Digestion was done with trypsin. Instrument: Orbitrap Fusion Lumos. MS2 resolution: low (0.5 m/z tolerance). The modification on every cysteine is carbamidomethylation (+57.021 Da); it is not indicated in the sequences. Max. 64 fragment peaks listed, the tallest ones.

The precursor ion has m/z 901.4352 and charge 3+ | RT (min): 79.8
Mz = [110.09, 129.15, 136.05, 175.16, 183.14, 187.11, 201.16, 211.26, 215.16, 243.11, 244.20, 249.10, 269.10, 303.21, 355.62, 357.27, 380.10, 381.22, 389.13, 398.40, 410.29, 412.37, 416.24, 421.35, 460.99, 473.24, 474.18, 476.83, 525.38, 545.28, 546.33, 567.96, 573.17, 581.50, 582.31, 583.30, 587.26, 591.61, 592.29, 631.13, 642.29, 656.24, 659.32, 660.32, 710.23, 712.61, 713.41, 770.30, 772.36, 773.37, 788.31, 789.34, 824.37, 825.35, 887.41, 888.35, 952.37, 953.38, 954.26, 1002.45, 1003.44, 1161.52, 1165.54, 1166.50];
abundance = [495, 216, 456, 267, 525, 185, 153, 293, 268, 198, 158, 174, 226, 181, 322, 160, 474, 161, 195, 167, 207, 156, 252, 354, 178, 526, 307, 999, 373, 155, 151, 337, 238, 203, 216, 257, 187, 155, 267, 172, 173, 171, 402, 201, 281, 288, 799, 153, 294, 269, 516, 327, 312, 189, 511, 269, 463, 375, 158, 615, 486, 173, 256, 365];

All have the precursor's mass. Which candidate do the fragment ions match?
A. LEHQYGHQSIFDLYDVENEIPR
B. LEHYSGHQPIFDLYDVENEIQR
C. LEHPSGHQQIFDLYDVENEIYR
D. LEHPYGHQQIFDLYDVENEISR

Result: B, LEHYSGHQPIFDLYDVENEIQR. Tally of matched b and y ions: 4 for A, 19 for B, 6 for C and 6 for D.

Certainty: 0.99
Peak assignments:
ion	m/z
y1	175.16
y2	303.21
y3	416.24
y4	545.28
y5	659.32
y6	788.31
y7	887.41
y8	1002.45
y9	1165.54
y9++	583.30
b2	243.11
b3	380.10
b7	824.37
b8	952.37
b8++	476.83
b9++	525.38
b14+++	567.96
y5-NH3	642.29
y6-H2O	770.30
a2	215.16
imm(H)	110.09
imm(Y)	136.05
b3 iso1	381.22
y5 iso1	660.32
y6 iso1	789.34
b7 iso1	825.35
y7 iso1	888.35
y8 iso1	1003.44